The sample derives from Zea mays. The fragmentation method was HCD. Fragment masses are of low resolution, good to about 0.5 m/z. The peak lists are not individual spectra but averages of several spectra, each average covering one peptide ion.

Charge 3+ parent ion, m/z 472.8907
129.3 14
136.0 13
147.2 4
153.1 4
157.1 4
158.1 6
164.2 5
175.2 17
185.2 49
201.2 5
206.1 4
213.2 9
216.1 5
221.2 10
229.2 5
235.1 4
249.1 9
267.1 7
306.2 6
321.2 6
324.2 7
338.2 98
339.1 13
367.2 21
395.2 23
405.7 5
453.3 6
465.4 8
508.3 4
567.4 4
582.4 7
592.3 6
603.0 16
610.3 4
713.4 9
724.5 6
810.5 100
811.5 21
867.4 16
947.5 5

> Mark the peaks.
175.2 -> y1, 338.2 -> y2, 453.3 -> y3, 582.4 -> y4, 713.4 -> y5, 810.5 -> y6, 405.7 -> y6 2+, 947.5 -> y7, 567.4 -> y9 2+, 603.0 -> y10 2+, 213.2 -> b2, 157.1 -> y1-H2O, 158.1 -> y1-NH3, 321.2 -> y2-NH3, 465.4 -> y7-H2O 2+, 185.2 -> a2, 136.0 -> Imm-Y, 811.5 -> y6 isotope

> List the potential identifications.
  VIAGEHPMEDYR [confident, 99%]

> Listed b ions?
b2.

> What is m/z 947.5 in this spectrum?
The peak at m/z 947.5 is the ion y7, which here means the last 7 residues (HPMEDYR), charge 1+.

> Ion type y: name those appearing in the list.
y1, y2, y3, y4, y5, y6, y7, y9 and y10.